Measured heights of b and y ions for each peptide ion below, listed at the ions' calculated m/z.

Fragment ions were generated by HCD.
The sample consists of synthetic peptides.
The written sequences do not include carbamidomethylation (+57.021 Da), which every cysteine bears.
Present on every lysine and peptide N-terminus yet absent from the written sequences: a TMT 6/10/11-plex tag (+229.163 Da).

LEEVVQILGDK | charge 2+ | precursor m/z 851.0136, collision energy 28
343.2543	21 b_1+
376.2757	100 y_1+
472.2969	17 b_2+
491.3027	8 y_2+
548.3242	43 y_3+
601.3395	22 b_3+
661.4082	31 y_4+
700.4079	25 b_4+
774.4922	19 y_5+
799.4763	29 b_5+
902.5508	21 y_6+
927.5349	17 b_6+
1001.6193	14 y_7+
1040.6189	19 b_7+
1100.6876	7 y_8+
1153.7030	13 b_8+
1229.7302	7 y_9+
1325.7513	16 b_10+
1358.7728	5 y_10+

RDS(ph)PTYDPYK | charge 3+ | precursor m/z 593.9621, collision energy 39
193.6393	3 b_1++
251.1528	21 b_2++
318.6996	11 y_3++
334.6519	7 b_3++
376.2130	5 y_4++
376.2757	47 y_1+
386.2713	5 b_1+
501.2982	6 b_2+
539.3391	31 y_2+
572.7473	8 b_7++
636.3918	100 y_3+
751.4188	10 y_4+
914.4821	4 y_5+
1112.5825	2 y_7+

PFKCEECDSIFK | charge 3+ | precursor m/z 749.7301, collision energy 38
327.2230	2 b_1+
376.2757	76 y_1+
416.2783	14 b_3++
474.2914	14 b_2+
496.2936	10 b_4++
523.3442	79 y_2+
560.8149	31 b_5++
625.3362	27 b_6++
636.4282	15 y_3+
705.3515	10 b_7++
723.4603	66 y_4+
762.8650	100 b_8++
806.3810	47 b_9++
831.5493	5 b_3+
838.4872	12 y_5+
862.9230	14 b_10++
887.4494	9 y_10++
936.4573	6 b_11++
960.9836	2 y_11++
998.5178	13 y_6+
1127.5604	8 y_7+
1256.6030	4 y_8+
1416.6337	4 y_9+
1524.7227	3 b_8+

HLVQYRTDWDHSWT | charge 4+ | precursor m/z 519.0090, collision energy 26
120.0655	16 y_1+
240.6602	16 b_2++
290.1944	26 b_3++
306.1448	16 y_2+
354.2237	5 b_4++
367.2291	58 b_1+
414.8979	16 b_8+++
480.3132	53 b_2+
515.2667	11 b_10+++
560.9530	53 b_11+++
579.3816	5 b_3+
589.9637	100 b_12+++
621.8433	5 b_8++
651.9901	5 b_13+++
683.7942	16 y_10++
747.8235	47 y_11++
772.3964	37 b_10++
797.3577	11 y_12++

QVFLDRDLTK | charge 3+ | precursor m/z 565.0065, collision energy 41
120.0811	37 imm F
358.2288	100 b_1+
376.2757	77 y_1+
431.2714	77 y_5++
457.2972	97 b_2+
477.3234	83 y_2+
488.7849	6 y_6++
494.7925	10 b_6++
545.3269	5 y_7++
552.3060	34 b_7++
590.4075	47 y_3+
604.3656	80 b_3+
608.8480	4 b_8++
618.8611	13 y_8++
659.3718	6 b_9++
668.3953	46 y_9++
705.4344	46 y_4+
717.4497	24 b_4+
832.4766	39 b_5+
861.5355	2 y_5+
976.5625	1 y_6+
1089.6465	2 y_7+
1103.6046	2 b_7+
1236.7150	3 y_8+
1317.7365	1 b_9+
1335.7833	4 y_9+

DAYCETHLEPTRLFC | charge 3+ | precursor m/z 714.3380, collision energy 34
179.0485	30 y_1+
326.1169	13 y_2+
345.1971	23 b_1+
397.2049	3 y_6++
416.2343	37 b_2+
439.2010	2 y_3+
553.7424	49 b_7++
579.2976	65 b_3+
586.7977	10 y_9++
595.3021	4 y_4+
610.2844	12 b_8++
637.3215	3 y_10++
674.8057	20 b_9++
696.3497	4 y_5+
723.3320	2 b_10++
739.3282	29 b_4+
793.4025	100 y_6+
851.9064	1 b_12++
868.3708	53 b_5+
908.4485	1 b_13++
922.4451	51 y_7+
969.4185	55 b_6+
1035.5292	48 y_8+
1106.4774	2 b_7+
1172.5881	9 y_9+
1273.6357	2 y_10+

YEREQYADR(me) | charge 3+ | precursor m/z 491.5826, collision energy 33
189.1346	84 y_1+
304.1616	10 y_2+
339.6923	15 b_3++
375.1987	25 y_3+
393.2336	8 b_1+
404.2136	11 b_4++
468.2429	13 b_5++
476.2358	23 y_7++
522.2761	21 b_2+
538.2620	27 y_4+
540.7571	6 y_8++
549.7745	8 b_6++
585.2931	13 b_7++
642.8065	100 b_8++
666.3206	12 y_5+
795.3632	8 y_6+
807.4199	4 b_4+

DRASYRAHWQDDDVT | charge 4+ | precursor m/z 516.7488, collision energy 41
110.0706	17 imm H
120.0655	83 y_1+
219.1339	3 y_2+
251.1528	10 b_2++
286.6713	2 b_3++
330.1873	2 b_4++
345.1971	8 b_1+
396.2141	19 b_8+++
411.7190	1 b_5++
458.2406	17 b_9+++
489.7696	9 b_6++
500.9268	25 b_10+++
525.2881	6 b_7++
539.2691	53 b_11+++
577.6114	68 b_12+++
593.8176	22 b_8++
615.9537	100 b_13+++
686.8572	6 b_9++
750.8865	3 b_10++
808.4000	9 b_11++
822.4307	2 b_5+
865.9135	11 b_12++
923.4269	13 b_13++

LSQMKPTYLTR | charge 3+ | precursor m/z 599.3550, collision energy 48
175.1190	100 y_1+
276.1666	15 y_2+
343.2543	62 b_1+
389.2507	10 y_3+
430.2863	31 b_2+
523.8253	44 b_5++
552.3140	13 y_4+
554.3398	2 y_7++
558.3448	49 b_3+
572.3516	3 b_6++
622.8755	13 b_7++
653.3617	6 y_5+
689.3854	24 b_4+
704.4072	15 b_8++
750.4145	31 y_6+

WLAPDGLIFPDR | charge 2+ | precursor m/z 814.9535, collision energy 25
175.1190	58 y_1+
387.1987	14 y_3+
416.2495	47 b_1+
529.3336	43 b_2+
534.2671	9 y_4+
600.3707	68 b_3+
647.3511	3 y_5+
812.4504	88 b_5+
817.4567	100 y_7+
869.4719	3 b_6+
932.4836	2 y_8+
982.5559	10 b_7+
1029.5364	53 y_9+
1095.6400	15 b_8+
1100.5735	35 y_10+
1213.6576	33 y_11+
1242.7084	16 b_9+
1454.7881	25 b_11+

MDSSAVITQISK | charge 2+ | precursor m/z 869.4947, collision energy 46
361.2107	27 b_1+
376.2757	25 y_1+
463.3078	34 y_2+
476.2376	87 b_2+
563.2697	31 b_3+
576.3918	11 y_3+
650.3017	79 b_4+
704.4504	3 y_4+
721.3388	100 b_5+
805.4981	6 y_5+
820.4072	47 b_6+
918.5822	2 y_6+
933.4913	9 b_7+
1034.5389	3 b_8+
1162.5975	1 b_9+

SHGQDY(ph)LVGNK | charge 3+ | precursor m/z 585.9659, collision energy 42
227.6342	7 b_2++
256.1450	3 b_3++
317.2022	7 b_1+
320.1742	19 b_4++
323.7079	1 y_4++
376.2757	27 y_1+
377.6877	100 b_5++
454.2611	15 b_2+
490.3187	10 y_2+
499.2025	47 b_6++
511.2826	14 b_3+
547.3401	62 y_3+
639.3412	6 b_4+
646.4086	19 y_4+
754.3681	10 b_5+
759.4926	2 y_5+
997.3978	4 b_6+

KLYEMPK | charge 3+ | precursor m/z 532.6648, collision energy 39
237.1679	12 y_2++
294.2177	28 b_1++
350.7597	30 b_2++
376.2757	28 y_1+
432.2914	33 b_3++
473.3285	100 y_2+
496.8127	98 b_4++
562.3329	37 b_5++
587.4281	7 b_1+
604.3690	21 y_3+
610.8593	2 b_6++
700.5121	5 b_2+
733.4116	16 y_4+
863.5755	2 b_3+
896.4749	9 y_5+
992.6181	12 b_4+
1009.5590	5 y_6+
1123.6586	7 b_5+